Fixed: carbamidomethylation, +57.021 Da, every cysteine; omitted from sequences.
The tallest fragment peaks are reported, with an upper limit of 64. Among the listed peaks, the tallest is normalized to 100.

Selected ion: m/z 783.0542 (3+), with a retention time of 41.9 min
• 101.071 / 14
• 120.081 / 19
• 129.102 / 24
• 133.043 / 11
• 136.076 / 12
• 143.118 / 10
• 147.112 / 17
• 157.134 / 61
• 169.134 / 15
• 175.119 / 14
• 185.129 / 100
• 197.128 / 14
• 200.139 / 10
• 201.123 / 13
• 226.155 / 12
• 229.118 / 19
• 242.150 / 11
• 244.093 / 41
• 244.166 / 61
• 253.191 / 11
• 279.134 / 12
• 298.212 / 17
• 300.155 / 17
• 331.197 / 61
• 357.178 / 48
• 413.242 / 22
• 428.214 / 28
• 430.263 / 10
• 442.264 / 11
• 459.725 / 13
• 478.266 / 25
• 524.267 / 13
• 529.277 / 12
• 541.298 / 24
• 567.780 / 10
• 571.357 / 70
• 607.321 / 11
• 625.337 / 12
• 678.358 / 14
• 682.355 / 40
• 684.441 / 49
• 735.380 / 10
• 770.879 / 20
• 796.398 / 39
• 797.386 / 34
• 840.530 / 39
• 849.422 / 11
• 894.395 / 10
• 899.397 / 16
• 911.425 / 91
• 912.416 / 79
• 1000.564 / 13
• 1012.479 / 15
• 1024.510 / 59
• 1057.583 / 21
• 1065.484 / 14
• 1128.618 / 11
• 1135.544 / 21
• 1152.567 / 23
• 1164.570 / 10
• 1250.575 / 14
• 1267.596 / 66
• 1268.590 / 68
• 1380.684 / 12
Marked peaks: 175.119 = y1 +R; 571.357 = y5; 684.441 = y6 +L; 840.530 = y8 +GV; 1000.564 = y9 +C; 1057.583 = y10 +G; 1128.618 = y11 +A; 201.123 = b2 +LS; 442.264 = b4 +LQ; 101.071 = immonium Q; 133.043 = immonium C(cam)
Matches:
#1 LSLQNCCLTEAGCGVLPSVLR, strong
Theoretical neutral mass: 2346.1494 Da | Bond coverage: 9 of 20 | Observed mass: 2346.141 Da
Another precursor seems to contribute: LAIDQIDNGFFSPK (2+, m/z 782.90): 147.112 = y1; 185.129 = b2; 244.166 = y2; 298.212 = b3; 331.197 = y3; 413.242 = b4; 478.266 = y4; 541.298 = b5; 625.337 = y5; 682.355 = y6; 796.398 = y7; 911.425 = y8; 1024.510 = y9; 1152.567 = y10; 1267.596 = y11; 1380.684 = y12

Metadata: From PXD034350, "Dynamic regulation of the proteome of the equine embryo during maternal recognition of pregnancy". The sample was sourced from Equus caballus. The sample: material: embryo (conceptus). Peptides were produced with trypsin as the protease. The instrument in this experiment was Q Exactive HF; ions were fragmented by HCD.